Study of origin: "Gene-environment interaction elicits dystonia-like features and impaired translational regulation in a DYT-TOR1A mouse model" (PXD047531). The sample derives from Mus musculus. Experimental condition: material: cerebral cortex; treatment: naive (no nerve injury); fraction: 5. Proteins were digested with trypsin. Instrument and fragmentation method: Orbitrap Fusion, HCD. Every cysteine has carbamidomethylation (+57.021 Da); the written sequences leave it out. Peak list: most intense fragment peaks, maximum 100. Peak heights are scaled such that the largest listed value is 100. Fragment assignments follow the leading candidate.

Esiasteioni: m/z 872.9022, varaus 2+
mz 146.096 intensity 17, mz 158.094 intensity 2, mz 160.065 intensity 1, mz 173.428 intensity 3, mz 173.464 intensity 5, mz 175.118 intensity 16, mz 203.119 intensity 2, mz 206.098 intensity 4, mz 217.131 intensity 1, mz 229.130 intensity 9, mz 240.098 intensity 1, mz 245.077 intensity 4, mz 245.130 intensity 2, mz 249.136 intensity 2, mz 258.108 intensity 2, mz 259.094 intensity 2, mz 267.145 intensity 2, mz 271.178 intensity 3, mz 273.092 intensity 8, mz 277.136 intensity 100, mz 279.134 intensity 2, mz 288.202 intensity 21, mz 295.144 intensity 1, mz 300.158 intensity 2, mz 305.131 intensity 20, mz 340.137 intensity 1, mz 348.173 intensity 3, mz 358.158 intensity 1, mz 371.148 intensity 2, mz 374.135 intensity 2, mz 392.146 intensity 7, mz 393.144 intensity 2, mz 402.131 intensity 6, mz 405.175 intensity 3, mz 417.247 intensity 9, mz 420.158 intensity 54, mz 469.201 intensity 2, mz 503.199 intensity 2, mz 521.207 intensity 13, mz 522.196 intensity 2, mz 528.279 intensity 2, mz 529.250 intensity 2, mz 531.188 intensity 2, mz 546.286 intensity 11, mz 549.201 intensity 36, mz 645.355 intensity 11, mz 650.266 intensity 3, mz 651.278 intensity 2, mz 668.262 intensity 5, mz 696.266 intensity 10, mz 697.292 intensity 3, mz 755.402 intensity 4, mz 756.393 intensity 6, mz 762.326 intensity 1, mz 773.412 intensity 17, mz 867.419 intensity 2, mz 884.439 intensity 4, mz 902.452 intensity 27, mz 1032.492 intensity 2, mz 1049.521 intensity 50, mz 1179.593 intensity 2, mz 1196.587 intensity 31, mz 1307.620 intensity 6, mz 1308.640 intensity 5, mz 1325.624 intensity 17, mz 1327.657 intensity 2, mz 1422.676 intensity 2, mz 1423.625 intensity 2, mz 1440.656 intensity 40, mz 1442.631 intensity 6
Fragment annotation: 175.12 [y1] | 288.20 [y2] | 417.25 [y3] | 546.29 [y4] | 645.36 [y5] | 773.41 [y6] | 902.45 [y7] | 1049.52 [y8] | 1196.59 [y9] | 1325.62 [y10] | 1440.66 [y11] | 305.13 [b2] | 420.16 [b3] | 549.20 [b4] | 696.27 [b5] | 158.09 [y1-NH3] | 271.18 [y2-NH3] | 528.28 [y4-H2O] | 755.40 [y6-H2O] | 756.39 [y6-NH3] | 884.44 [y7-H2O] | 1032.49 [y8-NH3] | 1307.62 [y10-H2O] | 1423.63 [y11-NH3] | 531.19 [b4-H2O] | 146.10 [a1] | 277.14 [a2] | 521.21 [a4] | 240.10 [internal-EQ-H2O] | 245.08 [internal-DE] | 258.11 [internal-EQ] | 295.14 [internal-FF] | 358.16 [internal-VEE] | 374.14 [internal-DEF-H2O] | 392.15 [internal-DEF] | 405.18 [internal-FEQ]
Sequence: (+26)-FMDEFFEQVEEIR
Probability correct: 85%
Runners-up: none of these, 15%
Backbone bonds with an ion: 11 of 12; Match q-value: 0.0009; Neutral mass: 1743.790 Da